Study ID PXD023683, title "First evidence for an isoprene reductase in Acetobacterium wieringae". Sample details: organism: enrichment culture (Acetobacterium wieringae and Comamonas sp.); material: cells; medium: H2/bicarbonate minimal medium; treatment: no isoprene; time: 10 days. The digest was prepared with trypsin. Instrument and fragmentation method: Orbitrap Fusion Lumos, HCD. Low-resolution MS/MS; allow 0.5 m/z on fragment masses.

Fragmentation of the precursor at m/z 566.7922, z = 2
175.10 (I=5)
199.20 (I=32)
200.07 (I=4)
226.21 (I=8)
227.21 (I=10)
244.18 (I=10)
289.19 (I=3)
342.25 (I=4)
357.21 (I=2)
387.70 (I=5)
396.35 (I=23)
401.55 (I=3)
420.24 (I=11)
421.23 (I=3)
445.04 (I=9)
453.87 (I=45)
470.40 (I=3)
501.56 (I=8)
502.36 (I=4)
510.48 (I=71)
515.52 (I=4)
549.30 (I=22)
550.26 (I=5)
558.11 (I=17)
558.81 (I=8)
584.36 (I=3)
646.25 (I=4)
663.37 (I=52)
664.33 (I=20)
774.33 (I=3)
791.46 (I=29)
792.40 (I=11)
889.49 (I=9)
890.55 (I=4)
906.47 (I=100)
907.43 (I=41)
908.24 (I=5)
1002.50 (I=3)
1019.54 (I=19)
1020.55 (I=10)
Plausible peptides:
1. ILDKNEMNR	very high, 99%
Modified residues: none
Formula: C46H81N15O16S
Precursor error: -0.7 ppm
Matched intensity: 89%
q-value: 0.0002
Labelled peaks: 175.10 y1+, 199.20 a2+, 227.21 b2+, 289.19 y2+, 342.25 b3+, 357.21 b6++, 396.35 y6++, 420.24 y3+, 421.23 y3+ isotope, 453.87 y7++, 470.40 b4+, 510.48 y8++, 549.30 y4+, 550.26 y4+ isotope, 558.11 precursor-H2O++, 584.36 b5+, 646.25 y5-NH3+, 663.37 y5+, 664.33 y5+ isotope, 774.33 y6-NH3+, 791.46 y6+, 792.40 y6+ isotope, 889.49 y7-NH3+, 890.55 y7-NH3+ isotope, 906.47 y7+, 907.43 y7+ isotope, 1002.50 y8-NH3+, 1019.54 y8+, 1020.55 y8+ isotope